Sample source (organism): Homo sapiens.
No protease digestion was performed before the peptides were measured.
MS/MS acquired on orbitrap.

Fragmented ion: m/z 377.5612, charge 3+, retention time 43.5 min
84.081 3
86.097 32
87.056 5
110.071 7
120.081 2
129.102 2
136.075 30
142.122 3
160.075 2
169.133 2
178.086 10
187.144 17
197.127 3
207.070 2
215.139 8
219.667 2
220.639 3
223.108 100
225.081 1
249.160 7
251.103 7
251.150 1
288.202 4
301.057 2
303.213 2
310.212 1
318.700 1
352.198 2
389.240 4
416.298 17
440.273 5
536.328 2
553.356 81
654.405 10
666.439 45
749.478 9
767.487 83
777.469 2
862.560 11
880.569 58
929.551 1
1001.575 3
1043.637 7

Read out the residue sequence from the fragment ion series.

Neutral mass 1129.662 Da (precursor m/z 377.5612, 3+).

The y-ion series, read from the C-terminus, with a start of 19.018 (water plus a proton):
y2 288.202: +269.184 = a gap that may be L/I + R (this step gives no order)
y3 416.298: +128.096 = K
y4 553.356: +137.058 = H
y5 666.439: +113.083 = L/I
y6 767.487: +101.048 = T
y7 880.569: +113.082 = L/I
y8 1043.637: +163.068 = Y
End of the y ladder to MH+: 87.03 = S

What the steps support is SYLTLHK[269.184]; they leave the rest open. L = Leu or Ile.

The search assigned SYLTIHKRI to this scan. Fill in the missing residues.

- RI: calculated 269.185, observed 269.184
Whole peptide: calculated 1129.661 Da, measured 1129.662.

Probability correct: 99%
Annotation:
  84.081 immonium K-17
  86.097 immonium L/I
  110.071 immonium H
  136.075 immonium Y
  187.144 LT-28 internal
  197.127 LT-18 internal
  215.139 LT internal
  223.108 a2
  251.103 b2
  251.150 IH internal
  288.202 y2
  352.198 TIH internal
  416.298 y3
  536.328 y4-17
  553.356 y4
  666.439 y5
  749.478 y6-18
  767.487 y6
  862.560 y7-18
  880.569 y7
  1043.637 y8